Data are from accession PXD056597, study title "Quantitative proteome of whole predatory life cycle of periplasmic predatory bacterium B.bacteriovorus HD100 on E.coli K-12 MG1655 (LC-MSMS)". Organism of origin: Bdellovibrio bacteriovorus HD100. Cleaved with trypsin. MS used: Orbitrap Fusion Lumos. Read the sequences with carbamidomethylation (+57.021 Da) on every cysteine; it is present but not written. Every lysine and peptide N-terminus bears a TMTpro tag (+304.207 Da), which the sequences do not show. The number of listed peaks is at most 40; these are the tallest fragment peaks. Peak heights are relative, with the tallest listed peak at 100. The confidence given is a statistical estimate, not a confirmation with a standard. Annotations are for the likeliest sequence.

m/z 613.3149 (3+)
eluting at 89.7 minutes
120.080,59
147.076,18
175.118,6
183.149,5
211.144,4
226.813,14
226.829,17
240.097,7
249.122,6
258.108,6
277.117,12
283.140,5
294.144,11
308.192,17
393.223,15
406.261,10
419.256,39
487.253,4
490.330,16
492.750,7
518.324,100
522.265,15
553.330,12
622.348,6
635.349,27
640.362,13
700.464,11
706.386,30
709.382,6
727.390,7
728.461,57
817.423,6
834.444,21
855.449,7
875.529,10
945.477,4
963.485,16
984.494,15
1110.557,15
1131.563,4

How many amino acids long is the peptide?
The peptide has 13 residues.

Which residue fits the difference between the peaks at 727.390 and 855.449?
Taking the difference yields 128.059, in agreement with glutamine (Q), residue mass 128.059.

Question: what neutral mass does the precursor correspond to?
1836.923 Da, calculated as (m/z − 1.00728) × 3.

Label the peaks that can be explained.
F immonium 120.080
y1 147.076
y2-NH3 277.117
y2 294.144
b1 406.261
b2 553.330
b3-H2O 622.348
b3 640.362
b4-H2O 709.382
b4 727.390
b5 855.449
b6 984.494
b7 1131.563

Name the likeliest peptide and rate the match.
TFSSQEFVNSLFQ - 0.99

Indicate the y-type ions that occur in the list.
y1 and y2.

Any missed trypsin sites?
There are none.